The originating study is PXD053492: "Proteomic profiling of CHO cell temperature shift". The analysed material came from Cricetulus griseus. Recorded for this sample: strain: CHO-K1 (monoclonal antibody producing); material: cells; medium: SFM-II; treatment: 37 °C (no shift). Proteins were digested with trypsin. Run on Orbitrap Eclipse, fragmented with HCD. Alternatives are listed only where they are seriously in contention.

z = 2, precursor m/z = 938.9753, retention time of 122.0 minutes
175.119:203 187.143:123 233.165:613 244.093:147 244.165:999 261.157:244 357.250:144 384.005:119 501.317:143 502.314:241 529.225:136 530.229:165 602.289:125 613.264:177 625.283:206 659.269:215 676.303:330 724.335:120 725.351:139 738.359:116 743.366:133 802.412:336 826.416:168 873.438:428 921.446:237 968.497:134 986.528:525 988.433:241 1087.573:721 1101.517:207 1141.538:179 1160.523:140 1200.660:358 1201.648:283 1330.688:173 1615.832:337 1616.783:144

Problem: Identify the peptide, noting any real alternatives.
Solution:
1. FLDGDELTLADCNLLPK, probability 99%

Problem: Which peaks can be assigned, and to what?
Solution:
y2: 244.165
y10: 1087.573
a2: 233.165
y9: 986.528
y8: 873.438
y11: 1200.660
y7: 802.412
b2: 261.157
b6-H2O: 659.269
b5-H2O: 530.229
y3: 357.250
y15: 1616.783